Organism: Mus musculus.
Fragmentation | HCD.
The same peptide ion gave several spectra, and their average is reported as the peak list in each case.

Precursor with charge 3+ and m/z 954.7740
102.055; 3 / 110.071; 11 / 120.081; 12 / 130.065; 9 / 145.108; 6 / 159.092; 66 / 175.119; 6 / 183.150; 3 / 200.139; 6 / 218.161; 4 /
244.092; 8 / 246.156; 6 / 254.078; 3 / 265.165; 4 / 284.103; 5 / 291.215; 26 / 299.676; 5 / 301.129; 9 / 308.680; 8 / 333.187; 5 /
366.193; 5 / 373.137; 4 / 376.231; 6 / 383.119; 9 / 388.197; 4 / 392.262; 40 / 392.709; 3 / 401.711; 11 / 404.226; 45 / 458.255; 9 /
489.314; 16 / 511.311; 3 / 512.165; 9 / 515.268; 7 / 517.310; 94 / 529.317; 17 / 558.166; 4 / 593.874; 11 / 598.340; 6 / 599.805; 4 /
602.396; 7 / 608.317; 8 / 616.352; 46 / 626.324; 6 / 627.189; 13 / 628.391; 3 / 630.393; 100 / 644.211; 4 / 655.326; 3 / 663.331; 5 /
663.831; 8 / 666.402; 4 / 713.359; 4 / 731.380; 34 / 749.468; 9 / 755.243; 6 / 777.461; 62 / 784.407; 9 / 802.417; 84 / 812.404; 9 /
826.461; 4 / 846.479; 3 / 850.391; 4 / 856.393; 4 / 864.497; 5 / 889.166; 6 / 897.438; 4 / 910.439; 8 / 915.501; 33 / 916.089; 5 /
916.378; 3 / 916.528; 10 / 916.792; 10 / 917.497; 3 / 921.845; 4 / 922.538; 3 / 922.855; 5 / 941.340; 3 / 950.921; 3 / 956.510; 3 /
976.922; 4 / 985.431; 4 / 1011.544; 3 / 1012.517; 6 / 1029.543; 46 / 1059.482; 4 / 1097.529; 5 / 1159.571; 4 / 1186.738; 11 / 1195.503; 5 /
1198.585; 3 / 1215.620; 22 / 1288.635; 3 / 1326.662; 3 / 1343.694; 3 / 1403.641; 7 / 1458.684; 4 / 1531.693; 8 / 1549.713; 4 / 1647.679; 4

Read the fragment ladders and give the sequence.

The precursor is at m/z 954.7740, its charge is 3+, and its neutral mass is 2861.300 Da.

Take water plus a proton (19.018) as the start and read the y series from the C-terminus:
y1 291.215: +272.197 = K(+144.10)
y2 392.262: +101.047 = T
y3 529.317: +137.055 = H
y4 616.352: +87.035 = S
y5 731.380: +115.028 = D
y6 802.417: +71.037 = A
y7 915.501: +113.084 = L/I
y8 1029.543: +114.042 = N
y9 1215.620: +186.077 = W
From the last y ion to the intact peptide (MH+): 1646.69 = a gap, not read here

b series | from N-terminus | start H+ (1.007):
b1 246.156: +245.149 = T with the terminal +144.10
b2 333.187: +87.031 = S
b3 404.226: +71.039 = A
b4 517.310: +113.084 = L/I
b5 630.393: +113.083 = L/I
b6 777.461: +147.068 = F
b7 864.497: +87.036 = S
b? 1647.679: +783.182 = a gap, not read here

Combined: (+144.10)-TSALLFS<783.182>WNLADSHTK(+144.10). These steps give only the mass of each gap. Any L could be I.

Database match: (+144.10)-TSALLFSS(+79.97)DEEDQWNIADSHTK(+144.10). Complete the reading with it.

Gap 783.182 -> S(+79.97)DEEDQ (783.196)
Whole peptide: calculated 2861.300 Da, measured 2861.300.

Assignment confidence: confident
Identified fragments: 291.215 y1, 392.262 y2, 529.317 y3, 265.165 y3(2+), 616.352 y4, 308.680 y4(2+), 731.380 y5, 366.193 y5(2+), 802.417 y6, 401.711 y6(2+), 915.501 y7, 458.255 y7(2+), 1029.543 y8, 1215.620 y9, 608.317 y9(2+), 246.156 b1, 333.187 b2, 404.226 b3, 517.310 b4, 630.393 b5, 777.461 b6, 864.497 b7, 1647.679 b13, 511.311 y3-H2O, 598.340 y4-H2O, 299.676 y4-H2O(2+), 784.407 y6-H2O, 392.709 y6-H2O(2+), 1012.517 y8-NH3, 1198.585 y9-NH3, 599.805 y9-NH3(2+), 1326.662 y10-NH3, 663.831 y10-NH3(2+), 850.391 y13-NH3(2+), 950.921 y15-H3PO4(2+), 846.479 b7-H2O, 1549.713 b13-H3PO4, 218.161 a1, 376.231 a3, 489.314 a4, 602.396 a5, 749.468 a6, 244.092 internal-DQ, 301.129 internal-WN, 373.137 internal-EDQ, 102.055 E immonium, 110.071 H immonium, 120.081 F immonium, 159.092 W immonium, 145.108 tag ion